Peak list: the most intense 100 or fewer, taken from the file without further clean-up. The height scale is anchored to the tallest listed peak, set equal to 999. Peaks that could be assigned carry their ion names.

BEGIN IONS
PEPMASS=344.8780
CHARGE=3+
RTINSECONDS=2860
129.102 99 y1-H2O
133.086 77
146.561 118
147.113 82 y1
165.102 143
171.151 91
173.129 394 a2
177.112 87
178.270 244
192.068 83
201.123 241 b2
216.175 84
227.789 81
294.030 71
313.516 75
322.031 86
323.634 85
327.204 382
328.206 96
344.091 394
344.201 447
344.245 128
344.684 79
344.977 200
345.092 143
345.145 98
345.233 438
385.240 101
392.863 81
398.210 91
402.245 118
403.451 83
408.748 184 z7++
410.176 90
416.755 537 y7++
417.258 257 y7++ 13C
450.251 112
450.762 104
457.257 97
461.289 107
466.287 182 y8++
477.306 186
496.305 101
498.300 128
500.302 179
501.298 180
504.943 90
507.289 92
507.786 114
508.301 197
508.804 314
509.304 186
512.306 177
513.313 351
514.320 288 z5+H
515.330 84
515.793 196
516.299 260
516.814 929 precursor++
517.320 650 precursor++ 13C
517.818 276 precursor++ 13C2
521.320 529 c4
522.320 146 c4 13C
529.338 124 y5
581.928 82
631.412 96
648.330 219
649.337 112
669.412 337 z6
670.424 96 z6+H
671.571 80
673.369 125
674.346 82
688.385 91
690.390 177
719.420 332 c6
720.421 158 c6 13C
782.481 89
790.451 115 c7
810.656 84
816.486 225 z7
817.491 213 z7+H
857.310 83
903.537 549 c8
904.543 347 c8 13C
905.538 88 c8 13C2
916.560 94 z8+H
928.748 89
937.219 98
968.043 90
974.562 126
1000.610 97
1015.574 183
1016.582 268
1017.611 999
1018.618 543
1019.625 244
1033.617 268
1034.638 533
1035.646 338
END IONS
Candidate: TVFRTPAIK (high)
Mods: none | Elemental formula: C48H81N13O12 | Precursor mass error: -0.6 ppm | Explained intensity: 37% | Backbone bonds with an ion: 7 of 8 | Measured neutral mass: 1031.612 Da

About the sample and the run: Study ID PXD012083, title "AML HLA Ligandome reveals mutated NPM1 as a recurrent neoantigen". Biological source: Homo sapiens. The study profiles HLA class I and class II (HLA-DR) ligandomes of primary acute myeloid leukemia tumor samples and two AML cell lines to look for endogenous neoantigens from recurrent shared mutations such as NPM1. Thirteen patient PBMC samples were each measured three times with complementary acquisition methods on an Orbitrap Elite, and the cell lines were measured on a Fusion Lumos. Experimental condition: clinical group: acute myeloid leukemia; extract: HLA-bound peptides (immunoprecipitation). The peptides were analyzed without enzymatic digestion. Method used for fragmentation: EThcD.